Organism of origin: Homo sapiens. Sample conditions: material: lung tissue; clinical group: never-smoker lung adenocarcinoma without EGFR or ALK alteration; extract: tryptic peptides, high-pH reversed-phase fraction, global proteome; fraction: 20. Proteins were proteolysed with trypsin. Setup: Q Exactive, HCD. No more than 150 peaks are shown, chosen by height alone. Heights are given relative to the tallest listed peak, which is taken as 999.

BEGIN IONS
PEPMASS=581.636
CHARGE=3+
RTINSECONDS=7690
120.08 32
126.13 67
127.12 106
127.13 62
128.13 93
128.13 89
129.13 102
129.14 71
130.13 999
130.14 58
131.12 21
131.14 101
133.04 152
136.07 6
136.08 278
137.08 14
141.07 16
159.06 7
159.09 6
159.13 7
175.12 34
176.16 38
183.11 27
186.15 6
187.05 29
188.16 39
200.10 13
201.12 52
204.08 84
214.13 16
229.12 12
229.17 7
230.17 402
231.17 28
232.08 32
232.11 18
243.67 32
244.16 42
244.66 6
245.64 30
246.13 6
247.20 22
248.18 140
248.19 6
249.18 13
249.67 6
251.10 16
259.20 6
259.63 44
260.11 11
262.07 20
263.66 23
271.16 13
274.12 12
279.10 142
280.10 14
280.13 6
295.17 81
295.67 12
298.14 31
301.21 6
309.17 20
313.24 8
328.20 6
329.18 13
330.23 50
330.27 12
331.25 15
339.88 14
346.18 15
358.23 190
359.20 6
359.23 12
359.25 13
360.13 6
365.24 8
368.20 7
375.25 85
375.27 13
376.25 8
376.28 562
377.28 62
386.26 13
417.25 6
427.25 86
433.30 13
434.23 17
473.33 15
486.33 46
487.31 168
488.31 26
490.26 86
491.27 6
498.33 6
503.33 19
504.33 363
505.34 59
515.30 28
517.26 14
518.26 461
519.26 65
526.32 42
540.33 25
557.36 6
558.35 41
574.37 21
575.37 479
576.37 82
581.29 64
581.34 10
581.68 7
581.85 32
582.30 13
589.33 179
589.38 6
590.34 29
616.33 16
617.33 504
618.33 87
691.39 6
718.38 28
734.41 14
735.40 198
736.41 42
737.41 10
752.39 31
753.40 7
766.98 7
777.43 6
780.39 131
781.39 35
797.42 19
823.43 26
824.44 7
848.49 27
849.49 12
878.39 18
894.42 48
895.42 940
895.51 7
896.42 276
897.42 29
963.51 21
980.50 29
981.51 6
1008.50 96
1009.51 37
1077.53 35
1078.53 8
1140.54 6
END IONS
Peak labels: y1 = 376.28, y2 = 504.33, y3 = 575.37, y4 = 735.40, y4^2 = 368.20, y5 = 848.49, y6 = 963.51, b1 = 358.23, b2 = 518.26, b3 = 617.33, b4 = 780.39, b5 = 895.42, b6 = 1008.50, y1-17 = 359.25, y2-18 = 486.33, y2-17 = 487.31, y2-17^2 = 244.16, y3-18 = 557.36, y3-17 = 558.35, y4-17 = 718.38, b5-17 = 878.39, a1 = 330.23, a2 = 490.26, a3 = 589.33, a4 = 752.39, a6 = 980.50, int(AQ) = 200.10, int(DL-28) = 201.12, int(C[+57.0215]A-28) = 204.08, int(DL) = 229.12, int(C[+57.0215]A) = 232.08, int(C[+57.0215]V-28) = 232.11, int(LC[+57.0215]-28) = 246.13, int(YD-28) = 251.10, int(C[+57.0215]V) = 260.11, int(LC[+57.0215]) = 274.12, int(YD) = 279.10, int(C[+57.0215]AQ) = 360.13, C(cam) immonium = 133.04, Y immonium = 136.08, whole tag = 230.17, tag reporter = 126.13, tag reporter = 127.12, tag reporter = 127.13, tag reporter = 128.13, tag reporter = 128.13, tag reporter = 129.13, tag reporter = 129.14, tag reporter = 130.13, tag reporter = 130.14, tag reporter = 131.14, Y immonium isotope = 137.08, whole tag isotope = 231.17, y2-17^2 isotope = 244.66, int(YD) isotope = 280.10, b1 isotope = 359.23, y1 isotope = 377.28, y2-17 isotope = 488.31, a2 isotope = 491.27, y2 isotope = 505.34, b2 isotope = 519.26, y3 isotope = 576.37, a3 isotope = 590.34, b3 isotope = 618.33, y4 isotope = 736.41, y4 2nd isotope = 737.41, b4 isotope = 781.39, y5 isotope = 849.49, b5 isotope = 896.42, b5 2nd isotope = 897.42, a6 isotope = 981.51, b6 isotope = 1009.51
Putative peptide: [+229.1629]-QC[+57.0215]VYDLC[+57.0215]AQK[+229.1629] (prob. 99%)
Formula: C69[13C]8H125N17[15N]2O22S2
Theoretical neutral mass: 1741.8897 Da
Share of listed intensity explained: 84%
Backbone bonds with an ion: 9 of 9
Precursor neutral mass: 1741.886 Da